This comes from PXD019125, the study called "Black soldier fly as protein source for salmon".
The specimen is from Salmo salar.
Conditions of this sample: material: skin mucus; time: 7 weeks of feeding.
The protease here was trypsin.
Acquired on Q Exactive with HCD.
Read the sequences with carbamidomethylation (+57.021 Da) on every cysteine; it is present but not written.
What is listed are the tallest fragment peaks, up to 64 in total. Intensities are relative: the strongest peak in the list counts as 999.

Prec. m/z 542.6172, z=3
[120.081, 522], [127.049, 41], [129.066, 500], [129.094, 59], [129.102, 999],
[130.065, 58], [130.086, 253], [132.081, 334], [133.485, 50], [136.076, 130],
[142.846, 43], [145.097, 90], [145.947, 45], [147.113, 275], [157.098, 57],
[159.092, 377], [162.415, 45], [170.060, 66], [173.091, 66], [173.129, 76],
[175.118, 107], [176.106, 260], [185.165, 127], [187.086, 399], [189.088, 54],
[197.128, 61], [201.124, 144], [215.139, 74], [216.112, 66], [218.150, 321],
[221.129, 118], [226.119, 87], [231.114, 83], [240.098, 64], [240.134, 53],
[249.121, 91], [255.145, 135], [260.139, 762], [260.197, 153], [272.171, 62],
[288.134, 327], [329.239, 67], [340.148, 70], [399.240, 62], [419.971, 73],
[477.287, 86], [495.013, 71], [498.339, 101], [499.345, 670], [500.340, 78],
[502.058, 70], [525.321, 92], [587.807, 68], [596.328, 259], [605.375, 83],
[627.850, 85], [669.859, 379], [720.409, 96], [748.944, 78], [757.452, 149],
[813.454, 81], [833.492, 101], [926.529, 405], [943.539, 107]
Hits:
1) TWFTEQLDKMKAK [almost certain, 99%]
Mods: none
Elemental formula: C74H116N18O21S
Precursor error: +0.9 ppm
Share of listed intensity explained: 47%
Bonds covered: 8 of 12
Order not shown by the fragments: T1-W2, T4-Q6, M10-K11
Interpreted peaks:
ion	m/z
y1	147.113
y2	218.150
y4	477.287
y5	605.375
y6	720.409
y7	833.492
y10^2+	596.328
y11^2+	669.859
b2	288.134
y1-H2O	129.102
y1-NH3	130.086
y2-NH3	201.124
y8-H2O	943.539
y10-NH3^2+	587.807
a2	260.139
immonium F	120.081
immonium W	159.092